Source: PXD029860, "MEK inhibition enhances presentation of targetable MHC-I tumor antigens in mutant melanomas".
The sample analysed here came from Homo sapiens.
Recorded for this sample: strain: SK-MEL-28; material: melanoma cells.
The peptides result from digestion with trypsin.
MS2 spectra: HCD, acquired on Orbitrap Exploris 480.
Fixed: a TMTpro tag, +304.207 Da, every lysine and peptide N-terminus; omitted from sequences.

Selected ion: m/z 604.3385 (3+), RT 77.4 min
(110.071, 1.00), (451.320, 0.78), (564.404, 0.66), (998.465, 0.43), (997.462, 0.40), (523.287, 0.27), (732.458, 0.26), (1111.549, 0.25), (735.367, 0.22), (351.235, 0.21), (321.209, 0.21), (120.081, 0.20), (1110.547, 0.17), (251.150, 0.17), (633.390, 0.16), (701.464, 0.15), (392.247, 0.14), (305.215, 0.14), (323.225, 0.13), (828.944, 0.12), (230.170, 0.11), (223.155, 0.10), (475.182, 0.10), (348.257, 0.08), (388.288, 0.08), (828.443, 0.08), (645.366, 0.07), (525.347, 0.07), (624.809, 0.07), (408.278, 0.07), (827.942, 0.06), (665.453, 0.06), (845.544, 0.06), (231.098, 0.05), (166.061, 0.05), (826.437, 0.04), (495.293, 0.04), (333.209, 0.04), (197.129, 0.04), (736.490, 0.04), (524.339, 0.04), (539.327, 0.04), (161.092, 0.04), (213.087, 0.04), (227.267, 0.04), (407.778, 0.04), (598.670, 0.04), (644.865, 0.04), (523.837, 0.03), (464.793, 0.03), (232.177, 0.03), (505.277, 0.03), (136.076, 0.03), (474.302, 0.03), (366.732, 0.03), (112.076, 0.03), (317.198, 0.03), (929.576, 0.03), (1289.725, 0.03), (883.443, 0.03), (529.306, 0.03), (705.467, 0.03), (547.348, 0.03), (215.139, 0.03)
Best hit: SMPDFDLHLK
P(correct): 0.99
PTMs: only the fixed ones; Molecular formula: C70[13C]14H133N15[15N]4O22S; Theoretical neutral mass: 1809.9944 Da; Precursor mass error: -0.4 ppm; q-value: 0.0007; Termini: one end was not made by the enzyme; Order not fixed by the main ion series: P3-D4
Ions assigned: 110.071 [immonium H], 451.320 [y1], 564.404 [y2], 998.465 [b6+i], 997.462 [b6], 523.287 [b2], 735.367 [b4], 351.235 [y3^2], 120.081 [immonium F], 1110.547 [b7], 251.150 [int(LH)], 701.464 [y3], 392.247 [b1], 305.215 [intact tag], 223.155 [int(LH-28)], 475.182 [int(PDFD)], 495.293 [a2], 213.087 [int(PD)], 407.778 [y4^2], 598.670 [precursor-17^3], 644.865 [y8^2], 505.277 [b2-18], 929.576 [y5]